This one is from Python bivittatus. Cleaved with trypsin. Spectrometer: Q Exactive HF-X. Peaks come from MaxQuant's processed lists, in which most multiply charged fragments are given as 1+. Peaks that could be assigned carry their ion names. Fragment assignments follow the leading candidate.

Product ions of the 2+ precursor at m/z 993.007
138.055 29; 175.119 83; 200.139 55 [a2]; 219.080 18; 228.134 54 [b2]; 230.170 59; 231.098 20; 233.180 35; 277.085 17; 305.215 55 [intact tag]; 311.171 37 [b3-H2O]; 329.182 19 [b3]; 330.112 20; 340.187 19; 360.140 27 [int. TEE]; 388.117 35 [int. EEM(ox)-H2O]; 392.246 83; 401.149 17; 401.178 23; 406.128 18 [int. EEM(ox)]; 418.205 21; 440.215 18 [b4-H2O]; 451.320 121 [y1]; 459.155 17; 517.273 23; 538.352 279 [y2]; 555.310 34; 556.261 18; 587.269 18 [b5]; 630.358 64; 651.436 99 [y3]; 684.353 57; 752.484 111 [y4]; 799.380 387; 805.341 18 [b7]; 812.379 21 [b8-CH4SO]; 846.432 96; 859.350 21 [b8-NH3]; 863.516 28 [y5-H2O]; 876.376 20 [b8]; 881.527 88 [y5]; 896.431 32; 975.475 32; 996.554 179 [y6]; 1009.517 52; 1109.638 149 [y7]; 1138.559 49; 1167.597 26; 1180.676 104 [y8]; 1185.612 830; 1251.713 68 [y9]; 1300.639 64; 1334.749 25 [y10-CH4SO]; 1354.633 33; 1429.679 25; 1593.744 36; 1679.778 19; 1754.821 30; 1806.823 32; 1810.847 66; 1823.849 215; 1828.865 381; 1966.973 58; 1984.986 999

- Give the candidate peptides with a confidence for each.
  1. NLTEEM(ox)AALDETISK(tmtpro) (99%)

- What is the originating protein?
  Myosin heavy chain, cardiac muscle isoform isoform X3 (LOC103050634, A0A9F2QWV4), residues 1067 to 1081.

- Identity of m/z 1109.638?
  The signal at m/z 1109.638 corresponds to y7, namely the last 7 residues (LDETISK), charge 1+.

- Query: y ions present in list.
  y1, y2, y3, y4, y5, y6, y7, y8 and y9.